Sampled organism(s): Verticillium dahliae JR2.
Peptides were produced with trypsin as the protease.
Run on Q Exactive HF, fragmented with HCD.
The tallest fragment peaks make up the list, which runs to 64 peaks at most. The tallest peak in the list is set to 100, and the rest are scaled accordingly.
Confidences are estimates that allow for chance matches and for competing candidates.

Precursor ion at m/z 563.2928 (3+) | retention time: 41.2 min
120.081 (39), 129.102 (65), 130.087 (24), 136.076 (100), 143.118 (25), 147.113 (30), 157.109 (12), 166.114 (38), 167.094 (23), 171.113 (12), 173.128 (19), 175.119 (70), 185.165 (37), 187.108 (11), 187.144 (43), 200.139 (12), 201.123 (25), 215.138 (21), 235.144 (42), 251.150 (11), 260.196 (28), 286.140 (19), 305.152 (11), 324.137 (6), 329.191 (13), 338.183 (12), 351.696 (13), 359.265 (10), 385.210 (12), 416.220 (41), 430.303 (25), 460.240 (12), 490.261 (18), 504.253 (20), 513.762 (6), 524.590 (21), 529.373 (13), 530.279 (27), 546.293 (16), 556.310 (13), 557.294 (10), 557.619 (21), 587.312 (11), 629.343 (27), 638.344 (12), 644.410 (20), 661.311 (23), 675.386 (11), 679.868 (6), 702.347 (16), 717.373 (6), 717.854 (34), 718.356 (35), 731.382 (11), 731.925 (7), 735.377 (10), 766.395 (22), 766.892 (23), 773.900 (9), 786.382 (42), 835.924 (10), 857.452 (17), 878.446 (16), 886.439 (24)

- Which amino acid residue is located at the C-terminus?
  It is arginine (R).

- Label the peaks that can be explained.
  y(1) = 175.119 | y(6) 2+ = 416.220 | imm F = 120.081 | y(2) 2+ = 166.114 | y(11) 2+ iso1 = 718.356 | y(11) 2+ = 717.854 | y(8) 2+ = 530.279 | b(5) = 629.343 | y(12) 2+ iso1 = 766.892 | y(12) 2+ = 766.395 | p-NH3 3+ = 557.619 | b(7) = 857.452 | y(4)-NH3 = 556.310 | y(5) 2+ = 351.696 | y(1)-H2O = 157.109 | p-H2O 3+ = 557.294

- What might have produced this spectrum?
  RPFIDLDEELERR
Estimated confidence: good
Alternatives: -

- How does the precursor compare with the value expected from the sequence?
  Calculated m/z 563.2969 implies an error of -7.3 ppm.

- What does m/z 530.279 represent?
  mz=530.279; ion=y(8) 2+; description=the last 8 residues (LDEELERR), charge 2+

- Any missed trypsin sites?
  Yes, 1; the enzyme did not cut after R12.